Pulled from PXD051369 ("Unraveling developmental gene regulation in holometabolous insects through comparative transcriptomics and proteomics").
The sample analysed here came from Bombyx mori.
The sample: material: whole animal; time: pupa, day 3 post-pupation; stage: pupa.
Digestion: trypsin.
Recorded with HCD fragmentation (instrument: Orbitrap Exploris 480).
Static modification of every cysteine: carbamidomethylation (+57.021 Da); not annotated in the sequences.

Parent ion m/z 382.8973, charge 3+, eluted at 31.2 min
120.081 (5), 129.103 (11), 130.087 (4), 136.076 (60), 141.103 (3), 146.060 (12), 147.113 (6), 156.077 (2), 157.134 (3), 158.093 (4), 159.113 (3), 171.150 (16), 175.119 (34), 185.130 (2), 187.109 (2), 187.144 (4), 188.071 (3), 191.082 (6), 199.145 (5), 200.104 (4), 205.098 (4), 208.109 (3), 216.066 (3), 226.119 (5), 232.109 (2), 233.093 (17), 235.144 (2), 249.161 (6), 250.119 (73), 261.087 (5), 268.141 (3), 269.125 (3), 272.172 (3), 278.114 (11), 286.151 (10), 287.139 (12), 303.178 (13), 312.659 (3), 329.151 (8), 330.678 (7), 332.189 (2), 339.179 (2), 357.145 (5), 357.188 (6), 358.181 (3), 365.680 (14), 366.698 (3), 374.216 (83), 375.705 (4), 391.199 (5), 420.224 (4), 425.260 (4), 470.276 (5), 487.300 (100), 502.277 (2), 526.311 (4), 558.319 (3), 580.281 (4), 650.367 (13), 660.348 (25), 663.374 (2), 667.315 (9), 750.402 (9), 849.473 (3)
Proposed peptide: VVVVSHTHIR
Certainty: 90%
Could also be: none close
Modified residues: none | Chemical formula: C51H87N17O13 | Mass error: +2.7 ppm | Share of listed intensity explained: 13% | Observed mass: 1145.670 Da | Residues the ladder does not order: H8-I9
Fragment annotation: 158.093 is y1-NH3; 171.150 is a2; 175.119 is y1; 199.145 is b2; 332.189 is y5(2+); 366.698 is y6-H2O(2+); 375.705 is y6(2+); 425.260 is y3; 526.311 is y4; 663.374 is y5; 750.402 is y6; 849.473 is y7